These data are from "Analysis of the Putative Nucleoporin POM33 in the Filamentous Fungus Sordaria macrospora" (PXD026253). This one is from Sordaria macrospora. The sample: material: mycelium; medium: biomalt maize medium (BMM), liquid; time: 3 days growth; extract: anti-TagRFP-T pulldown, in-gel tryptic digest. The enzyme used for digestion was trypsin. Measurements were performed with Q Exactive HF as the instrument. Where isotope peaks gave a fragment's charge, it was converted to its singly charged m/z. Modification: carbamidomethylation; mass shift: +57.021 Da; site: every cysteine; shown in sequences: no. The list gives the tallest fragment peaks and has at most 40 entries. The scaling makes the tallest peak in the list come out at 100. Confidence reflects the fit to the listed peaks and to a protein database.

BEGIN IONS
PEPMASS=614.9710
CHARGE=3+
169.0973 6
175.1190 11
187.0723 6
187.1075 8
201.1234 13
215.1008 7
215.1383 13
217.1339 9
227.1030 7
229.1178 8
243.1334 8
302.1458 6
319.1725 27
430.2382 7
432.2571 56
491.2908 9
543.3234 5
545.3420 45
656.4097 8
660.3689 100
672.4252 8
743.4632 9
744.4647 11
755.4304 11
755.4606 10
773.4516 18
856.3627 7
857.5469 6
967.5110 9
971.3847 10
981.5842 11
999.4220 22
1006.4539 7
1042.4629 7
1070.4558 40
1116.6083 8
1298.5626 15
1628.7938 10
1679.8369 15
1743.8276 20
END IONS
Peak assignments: y_1 +R 175.1190, y_3 +SG 319.1725, y_4 +L 432.2571, y_5 +I 545.3420, y_6 +D 660.3689, y_7 +L 773.4516, y_11 1116.6083, y_15 1628.7938, y_16 +D 1743.8276, b_2 +VD 215.1008, b_9 999.4220, b_10 +A 1070.4558, b_12 +LD 1298.5626, y_3-NH3 302.1458, y_7-H2O 755.4304, y_16-CH4SO 1679.8369, b_10-CH4SO 1006.4539, a_2 187.1075, a_10 1042.4629, internal LS 201.1234, internal DL 229.1178
Possible identities:
1. VDLM[Oxidation]DHGTNALDILSGR (confidence 99%)
Modifications: oxidation on M4; Calculated mass: 1841.8942 Da; Error: -1.6 ppm; Bonds covered: 10 of 16; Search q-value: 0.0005; From protein: dynamin GTPase (SMACR_08468, A0A8S8ZH50); Residues: 227-243; Taxon: Sordaria macrospora; Neutral mass: 1841.891 Da; Stretches of unproven order: L3-H6, G7-N9, S15-G16